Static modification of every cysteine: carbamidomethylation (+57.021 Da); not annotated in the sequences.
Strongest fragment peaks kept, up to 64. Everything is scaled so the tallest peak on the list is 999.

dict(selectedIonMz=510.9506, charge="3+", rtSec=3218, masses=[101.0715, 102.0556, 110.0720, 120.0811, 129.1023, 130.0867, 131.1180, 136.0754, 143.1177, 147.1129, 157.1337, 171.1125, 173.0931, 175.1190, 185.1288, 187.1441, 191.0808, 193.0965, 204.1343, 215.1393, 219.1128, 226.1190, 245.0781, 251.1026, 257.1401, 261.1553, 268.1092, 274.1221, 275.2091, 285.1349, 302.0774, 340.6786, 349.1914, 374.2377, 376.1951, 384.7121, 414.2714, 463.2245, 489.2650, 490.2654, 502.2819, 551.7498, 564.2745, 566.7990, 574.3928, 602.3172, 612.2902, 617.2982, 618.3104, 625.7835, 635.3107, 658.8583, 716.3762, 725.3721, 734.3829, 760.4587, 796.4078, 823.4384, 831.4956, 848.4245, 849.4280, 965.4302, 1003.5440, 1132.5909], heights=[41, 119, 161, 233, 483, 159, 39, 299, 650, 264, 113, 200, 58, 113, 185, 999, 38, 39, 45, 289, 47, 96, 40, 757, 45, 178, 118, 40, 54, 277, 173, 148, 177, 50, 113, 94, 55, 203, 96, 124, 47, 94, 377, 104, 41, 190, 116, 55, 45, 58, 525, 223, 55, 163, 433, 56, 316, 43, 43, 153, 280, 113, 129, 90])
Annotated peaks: y1 = 147.1129, y2 = 275.2091, y5 = 574.3928, y7 = 760.4587, y8 = 831.4956, y10 = 1003.5440, y10 2+ = 502.2819, y11 = 1132.5909, y11 2+ = 566.7990, y12 2+ = 602.3172, y13 2+ = 658.8583, b2 = 215.1393, y1-H2O = 129.1023, y1-NH3 = 130.0867, a2 = 187.1441, immonium E = 102.0556
Suggested sequence: TIIAEGDAGESIVKK
Posterior probability: 0.99
Not ruled out: none found
Modified residues: none
Chemical formula: C66H115N17O24
Error: -0.1 ppm
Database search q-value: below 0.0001
From protein: Universal stress protein UspA (BSQ49_10325, A0A3S6QR11)
Measured neutral mass: 1529.830 Da
Order taken from the database: T1-I2, G6-D7, G9-E10, S11-V13
Looks chimeric with: FGHGVNLAVATSNSR [z=3] - y1 = 175.1190, y3 = 376.1951, y4 = 463.2245, y5 = 564.2745, b6 = 612.2902, y6 = 635.3107, b7 = 725.3721, y7 = 734.3829, b8 = 796.4078

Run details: Conditions of this sample: organism: Liquorilactobacillus hordei; strain: TMW 1.1822; material: whole culture cells; treatment: none (single culture); time: 10 hour; medium: water kefir medium. Proteolytic enzyme: trypsin. Fragmentation by HCD; spectra measured on Q Exactive HF.